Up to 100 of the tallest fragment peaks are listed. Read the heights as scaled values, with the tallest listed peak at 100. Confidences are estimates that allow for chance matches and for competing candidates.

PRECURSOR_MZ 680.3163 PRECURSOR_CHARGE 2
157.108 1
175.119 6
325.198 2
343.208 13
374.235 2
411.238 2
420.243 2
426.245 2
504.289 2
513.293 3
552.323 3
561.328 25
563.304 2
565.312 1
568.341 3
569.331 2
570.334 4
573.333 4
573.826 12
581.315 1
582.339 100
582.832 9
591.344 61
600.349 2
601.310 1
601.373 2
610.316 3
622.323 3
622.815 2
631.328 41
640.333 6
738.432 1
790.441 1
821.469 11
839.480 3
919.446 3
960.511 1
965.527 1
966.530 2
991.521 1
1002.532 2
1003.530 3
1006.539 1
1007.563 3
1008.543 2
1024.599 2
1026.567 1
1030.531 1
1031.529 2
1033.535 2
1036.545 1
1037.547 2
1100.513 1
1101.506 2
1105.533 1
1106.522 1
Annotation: y1-H2O = 157.108; y1 = 175.119; y3-H2O = 325.198; y3 = 343.208; y4-H3PO4 = 426.245; y5-H3PO4 = 563.304; b3-H3PO4 = 601.373; prec-H3PO4++ = 631.328; b4-H3PO4 = 738.432; y7-H3PO4 = 790.441; b5-H3PO4 = 919.446
Top candidate: (+304.21)-S(+79.97)ARHT(+79.97)PAR (0.99)
Molecular formula: C44[13C]7H89N17[15N]2O20P2; Bonds covered: 2 of 7; From protein: Transformer-2 protein homolog beta (TRA2B, P62995); Species: Homo sapiens; Order taken from the database: S1-T5, P6-A7

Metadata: The biological source of the sample is Homo sapiens. Recorded for this sample: run type: fraction series; extract: Fe-NTA phosphopeptide enrichment; fraction: 17. Protein digestion was performed with trypsin. Instrument: Orbitrap Ascend, HCD.